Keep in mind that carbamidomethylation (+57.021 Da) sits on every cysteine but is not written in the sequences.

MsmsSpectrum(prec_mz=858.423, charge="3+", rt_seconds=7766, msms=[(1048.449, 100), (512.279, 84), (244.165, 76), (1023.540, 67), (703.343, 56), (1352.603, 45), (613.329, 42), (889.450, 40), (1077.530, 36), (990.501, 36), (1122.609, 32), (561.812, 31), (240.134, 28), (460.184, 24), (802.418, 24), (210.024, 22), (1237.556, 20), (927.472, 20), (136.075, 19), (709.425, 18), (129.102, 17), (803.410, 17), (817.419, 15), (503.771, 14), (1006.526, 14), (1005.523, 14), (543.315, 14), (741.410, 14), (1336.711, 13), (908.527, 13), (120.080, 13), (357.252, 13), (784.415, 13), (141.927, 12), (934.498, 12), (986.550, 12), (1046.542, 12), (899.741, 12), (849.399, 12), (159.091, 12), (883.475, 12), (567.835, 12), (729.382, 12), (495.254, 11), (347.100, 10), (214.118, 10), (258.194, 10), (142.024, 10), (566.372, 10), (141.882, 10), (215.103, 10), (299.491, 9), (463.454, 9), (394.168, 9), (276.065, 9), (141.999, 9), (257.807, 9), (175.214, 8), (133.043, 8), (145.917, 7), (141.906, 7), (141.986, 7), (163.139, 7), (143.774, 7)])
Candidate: (+26)-VNLKLDQADVVDCSTSVCGELPK (uncertain)
What each peak is: y2 244.165, y3 357.252, y5 543.315, y6 703.343, y7 802.418, y8 889.450, y9 990.501, y10 1077.530, y11 1237.556, y12 1352.603, b2 240.134, b6 709.425, b8 908.527, b9 1023.540, b9(2+) 512.279, b10 1122.609, b10(2+) 561.812, b12 1336.711, y1-H2O 129.102, y7-H2O 784.415, b9-H2O 1005.523, b9-NH3 1006.526, b9-NH3(2+) 503.771, internal-DV 215.103, internal-DC 276.065, internal-CGE 347.100, internal-CGEL 460.184, imm C(cam) 133.043

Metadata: The protein sample was treated with trypsin for digestion. Instrument used: Orbitrap Fusion. Fragmentation used: HCD.